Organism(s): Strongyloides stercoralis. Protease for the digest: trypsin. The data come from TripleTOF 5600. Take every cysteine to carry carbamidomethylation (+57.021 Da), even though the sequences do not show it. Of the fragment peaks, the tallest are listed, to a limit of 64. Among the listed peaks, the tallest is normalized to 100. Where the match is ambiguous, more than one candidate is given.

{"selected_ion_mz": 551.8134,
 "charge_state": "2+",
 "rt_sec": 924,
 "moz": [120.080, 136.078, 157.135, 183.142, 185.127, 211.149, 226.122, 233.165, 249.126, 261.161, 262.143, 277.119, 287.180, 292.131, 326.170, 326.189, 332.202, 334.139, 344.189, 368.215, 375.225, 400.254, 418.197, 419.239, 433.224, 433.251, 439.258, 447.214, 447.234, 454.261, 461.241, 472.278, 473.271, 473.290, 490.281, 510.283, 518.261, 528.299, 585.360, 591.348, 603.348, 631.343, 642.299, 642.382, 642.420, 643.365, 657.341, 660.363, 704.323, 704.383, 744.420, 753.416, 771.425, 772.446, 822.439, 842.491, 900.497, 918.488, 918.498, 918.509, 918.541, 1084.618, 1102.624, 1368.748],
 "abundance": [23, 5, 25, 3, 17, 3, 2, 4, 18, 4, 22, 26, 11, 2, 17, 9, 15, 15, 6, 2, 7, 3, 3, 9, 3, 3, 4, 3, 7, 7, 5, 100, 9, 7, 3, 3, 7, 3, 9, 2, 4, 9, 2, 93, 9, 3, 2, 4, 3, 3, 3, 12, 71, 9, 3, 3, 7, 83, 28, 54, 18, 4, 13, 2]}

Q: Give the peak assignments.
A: 262.143 (y2), 375.225 (y3), 472.278 (y4), 585.360 (y5), 642.382 (y6), 771.425 (y7), 918.488 (y8), 185.127 (b2), 332.202 (b3), 461.241 (b4), 518.261 (b5), 631.343 (b6), 454.261 (y4-18), 753.416 (y7-18), 900.497 (y8-18), 157.135 (a2), 603.348 (a6), 233.165 (LF-28 internal), 261.161 (LF internal), 277.119 (FE internal), 326.170 (PLD internal), 334.139 (FEG internal), 439.258 (IPLD internal), 120.080 (immonium F)

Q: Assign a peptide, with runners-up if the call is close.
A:
1. ALFEGIPLDK	almost certain, 99%

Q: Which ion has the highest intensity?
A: Ion y4 is the peak at m/z 472.278: the last 4 residues (PLDK), charge 1+.

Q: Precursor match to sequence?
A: Calculated m/z: 551.8108; error: +4.7 ppm.

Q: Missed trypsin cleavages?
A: The peptide contains none.